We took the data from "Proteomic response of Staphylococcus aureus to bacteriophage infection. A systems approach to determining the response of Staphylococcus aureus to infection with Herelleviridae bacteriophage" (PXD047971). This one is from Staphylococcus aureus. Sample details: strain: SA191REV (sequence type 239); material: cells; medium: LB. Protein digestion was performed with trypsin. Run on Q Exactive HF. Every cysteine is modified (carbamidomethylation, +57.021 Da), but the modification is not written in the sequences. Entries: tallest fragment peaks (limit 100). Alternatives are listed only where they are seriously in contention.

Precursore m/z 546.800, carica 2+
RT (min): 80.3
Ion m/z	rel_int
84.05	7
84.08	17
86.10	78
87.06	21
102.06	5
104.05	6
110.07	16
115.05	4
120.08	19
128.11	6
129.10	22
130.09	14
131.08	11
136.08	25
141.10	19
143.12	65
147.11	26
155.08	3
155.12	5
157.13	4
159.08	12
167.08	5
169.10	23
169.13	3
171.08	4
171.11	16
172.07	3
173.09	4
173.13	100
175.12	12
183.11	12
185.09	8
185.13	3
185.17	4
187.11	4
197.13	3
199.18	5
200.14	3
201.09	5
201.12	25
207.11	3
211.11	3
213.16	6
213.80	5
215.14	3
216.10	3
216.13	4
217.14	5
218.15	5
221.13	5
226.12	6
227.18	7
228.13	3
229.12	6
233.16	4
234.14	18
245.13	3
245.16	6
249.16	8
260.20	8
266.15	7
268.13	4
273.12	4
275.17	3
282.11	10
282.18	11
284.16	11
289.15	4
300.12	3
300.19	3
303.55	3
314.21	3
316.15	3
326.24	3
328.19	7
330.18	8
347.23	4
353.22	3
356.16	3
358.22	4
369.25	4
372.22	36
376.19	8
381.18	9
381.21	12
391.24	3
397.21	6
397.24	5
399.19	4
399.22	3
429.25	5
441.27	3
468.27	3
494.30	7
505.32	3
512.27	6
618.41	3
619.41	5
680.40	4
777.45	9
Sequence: SIDPSVIFSK
Reliability: secure
Competing matches: nothing close
Chemical formula: C50H81N11O16
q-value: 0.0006
Specificity: one end was not made by the enzyme
Stretches of unproven order: S1-I2, S5-V6
Fragment ions: 84.08 K-NH3 immonium, 86.10 L/I immonium, 120.08 F immonium, 129.10 y1-H2O, 130.09 y1-NH3, 147.11 y1, 173.13 a2, 183.11 b2-H2O, 201.12 b2, 216.13 y2-H2O, 234.14 y2, 266.15 int PSV-H2O, 282.11 int DPS-H2O, 282.18 int SVI-H2O, 284.16 int PSV, 300.12 int DPS, 300.19 int SVI, 316.15 b3, 381.21 y3, 397.24 int PSVI, 399.19 int DPSV, 494.30 y4, 680.40 y6, 777.45 y7